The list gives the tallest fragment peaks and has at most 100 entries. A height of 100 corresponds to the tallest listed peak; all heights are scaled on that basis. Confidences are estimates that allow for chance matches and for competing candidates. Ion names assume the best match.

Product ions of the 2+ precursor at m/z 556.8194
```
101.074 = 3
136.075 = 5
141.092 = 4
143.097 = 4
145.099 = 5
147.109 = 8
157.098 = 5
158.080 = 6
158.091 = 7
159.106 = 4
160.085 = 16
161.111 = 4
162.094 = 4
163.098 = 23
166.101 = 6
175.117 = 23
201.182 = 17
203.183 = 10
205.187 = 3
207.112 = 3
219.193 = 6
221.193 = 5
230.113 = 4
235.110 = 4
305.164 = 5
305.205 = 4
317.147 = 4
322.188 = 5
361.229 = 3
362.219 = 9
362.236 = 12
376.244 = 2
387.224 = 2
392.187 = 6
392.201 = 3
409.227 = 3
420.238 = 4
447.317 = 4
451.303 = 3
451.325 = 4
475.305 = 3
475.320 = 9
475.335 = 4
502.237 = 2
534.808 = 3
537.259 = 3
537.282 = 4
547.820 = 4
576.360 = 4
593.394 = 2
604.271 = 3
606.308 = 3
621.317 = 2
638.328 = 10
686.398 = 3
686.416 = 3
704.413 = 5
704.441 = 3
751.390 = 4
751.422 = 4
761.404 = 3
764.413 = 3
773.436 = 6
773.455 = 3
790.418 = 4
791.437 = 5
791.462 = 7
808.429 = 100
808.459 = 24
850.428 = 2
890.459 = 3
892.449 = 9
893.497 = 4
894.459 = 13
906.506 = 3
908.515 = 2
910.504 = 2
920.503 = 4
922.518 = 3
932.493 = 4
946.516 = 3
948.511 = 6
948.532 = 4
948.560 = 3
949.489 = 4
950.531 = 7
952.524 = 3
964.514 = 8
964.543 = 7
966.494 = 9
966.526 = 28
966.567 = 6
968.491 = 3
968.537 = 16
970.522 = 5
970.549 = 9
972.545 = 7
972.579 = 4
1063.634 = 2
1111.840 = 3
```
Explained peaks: y1 +R (175.117); y2 +F (322.188); y3 +S (409.227); y4 +Q (537.282); y5 +T (638.328); y6 +I (751.422); b1 +[iTRAQ8plex]-G (362.236); b2 +I (475.320); b3 +T (576.360); b4 +Q (704.413); b5 +S (791.462); y1-NH3 (158.091); y2-NH3 (305.164); y3-NH3 (392.187); b4-H2O (686.416); b5-H2O (773.455); b6-H2O (920.503); a2 (447.317); parent-H2O++ (547.820)
Leading candidate: [iTRAQ8plex]-GITQSFR (0.99)
Theoretical neutral mass: 1111.6293 Da | Mass error: -4.5 ppm | Matched intensity: 18% | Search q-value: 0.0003 | Taxon: Thermococcus eurythermalis

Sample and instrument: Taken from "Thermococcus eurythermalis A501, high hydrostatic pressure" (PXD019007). The origin of the sample is Thermococcus eurythermalis. Sample details: strain: A501; material: cells; medium: Thermococcales rich medium; genome: CP008887-CP008888. Proteins were subjected to digestion with trypsin. For these measurements the instrument was TripleTOF 5600.